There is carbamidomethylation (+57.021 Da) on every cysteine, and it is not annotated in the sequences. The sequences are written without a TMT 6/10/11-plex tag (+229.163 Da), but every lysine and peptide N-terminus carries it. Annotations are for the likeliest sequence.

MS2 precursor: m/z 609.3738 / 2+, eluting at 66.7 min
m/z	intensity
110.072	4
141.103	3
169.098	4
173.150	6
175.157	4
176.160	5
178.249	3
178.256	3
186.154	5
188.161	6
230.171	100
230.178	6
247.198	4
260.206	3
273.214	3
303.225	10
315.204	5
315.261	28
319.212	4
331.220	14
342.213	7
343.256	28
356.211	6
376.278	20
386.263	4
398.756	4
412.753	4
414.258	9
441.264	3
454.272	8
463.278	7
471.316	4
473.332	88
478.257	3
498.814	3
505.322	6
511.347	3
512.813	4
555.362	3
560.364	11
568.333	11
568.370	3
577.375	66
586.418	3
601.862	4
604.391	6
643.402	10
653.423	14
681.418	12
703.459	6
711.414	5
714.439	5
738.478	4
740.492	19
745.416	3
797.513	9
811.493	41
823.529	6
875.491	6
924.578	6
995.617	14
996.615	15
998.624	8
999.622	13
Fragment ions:
376.278: y1+ +K
473.332: y2+ +P
560.364: y3+ +S
875.491: y6+ +PAM[+15.9949]
343.256: b1+ +L
511.347: b3+ +PA
745.416: b5+ +M[+15.9949]S
643.402: y4-CH4SO+
714.439: y5-CH4SO+
811.493: y6-CH4SO+
681.418: b5-CH4SO+
315.261: a1+
577.375: precursor-CH4SO++
230.171: whole tag
Ranked matches: {"LPAM[+15.9949]SPK": 0.99}
Chemical formula: C49[13C]8H98N10[15N]2O14S
Calculated monoisotopic mass: 1216.7255 Da
Intensity explained: 58%
Bond coverage: 5 of 6
Protein's organism: Desulfitobacterium hafniense
Observed mass: 1216.733 Da
Stretches of unproven order: P2-A3

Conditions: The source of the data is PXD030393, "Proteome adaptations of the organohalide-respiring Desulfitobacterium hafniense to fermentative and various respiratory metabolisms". Biological source: Desulfitobacterium hafniense DCB-2. Conditions of this sample: strain: DCB-2; material: cells; extract: OFF-Gel peptide fraction; fraction: 12. Digestion was done with trypsin. Fragment spectra were generated by HCD and measured on Orbitrap Fusion Lumos.